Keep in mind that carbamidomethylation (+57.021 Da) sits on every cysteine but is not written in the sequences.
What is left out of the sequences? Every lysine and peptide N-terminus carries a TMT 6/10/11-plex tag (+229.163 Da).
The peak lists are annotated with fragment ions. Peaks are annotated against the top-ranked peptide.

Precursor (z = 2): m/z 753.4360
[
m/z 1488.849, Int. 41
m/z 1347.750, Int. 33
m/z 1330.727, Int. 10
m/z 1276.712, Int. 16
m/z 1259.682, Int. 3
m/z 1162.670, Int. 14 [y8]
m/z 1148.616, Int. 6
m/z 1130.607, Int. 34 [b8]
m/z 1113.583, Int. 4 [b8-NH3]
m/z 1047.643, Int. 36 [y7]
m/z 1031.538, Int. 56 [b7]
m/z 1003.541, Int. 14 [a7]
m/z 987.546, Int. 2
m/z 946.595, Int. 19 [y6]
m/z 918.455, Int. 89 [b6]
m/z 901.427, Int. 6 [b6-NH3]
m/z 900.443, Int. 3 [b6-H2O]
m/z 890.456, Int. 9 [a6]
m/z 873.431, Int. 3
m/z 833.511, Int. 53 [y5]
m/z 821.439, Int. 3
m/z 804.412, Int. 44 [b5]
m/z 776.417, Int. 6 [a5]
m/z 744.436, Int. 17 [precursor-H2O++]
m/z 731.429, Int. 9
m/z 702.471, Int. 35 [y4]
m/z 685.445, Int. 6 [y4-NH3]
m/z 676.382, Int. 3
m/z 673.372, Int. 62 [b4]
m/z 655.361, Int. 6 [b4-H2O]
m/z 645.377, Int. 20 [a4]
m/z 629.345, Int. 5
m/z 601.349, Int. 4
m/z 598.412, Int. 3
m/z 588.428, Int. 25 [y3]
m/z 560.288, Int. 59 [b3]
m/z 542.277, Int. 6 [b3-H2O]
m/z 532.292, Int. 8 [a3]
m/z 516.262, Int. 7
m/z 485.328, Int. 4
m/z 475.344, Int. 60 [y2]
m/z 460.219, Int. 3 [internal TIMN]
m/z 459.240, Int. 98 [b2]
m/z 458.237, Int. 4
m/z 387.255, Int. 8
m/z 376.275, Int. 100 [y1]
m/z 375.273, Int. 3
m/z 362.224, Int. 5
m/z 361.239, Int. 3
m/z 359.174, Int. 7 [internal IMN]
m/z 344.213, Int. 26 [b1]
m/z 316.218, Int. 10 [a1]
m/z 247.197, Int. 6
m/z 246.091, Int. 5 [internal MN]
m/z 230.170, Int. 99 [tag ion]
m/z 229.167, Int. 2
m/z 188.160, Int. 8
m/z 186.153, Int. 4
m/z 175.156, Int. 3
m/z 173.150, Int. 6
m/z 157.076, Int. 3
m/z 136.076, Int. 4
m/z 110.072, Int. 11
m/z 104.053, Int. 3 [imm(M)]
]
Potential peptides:
1) NDTIMNIVK 0.90
Mods: only the fixed ones
Chemical formula: C60[13C]8H118N14[15N]2O19S
Calculated mass: 1504.8689 Da
Error: -7.6 ppm
Backbone bonds with an ion: 8 of 8
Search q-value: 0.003
Organism: Staphylococcus aureus
Measured neutral mass: 1504.857 Da

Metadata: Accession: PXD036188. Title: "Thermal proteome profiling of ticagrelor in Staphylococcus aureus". organism=Staphylococcus aureus. Sample conditions: tmt mix: ticagrelor doses and temperatures (2D thermal proteome profiling). Protein digestion was performed with trypsin. Spectra were acquired on Q Exactive.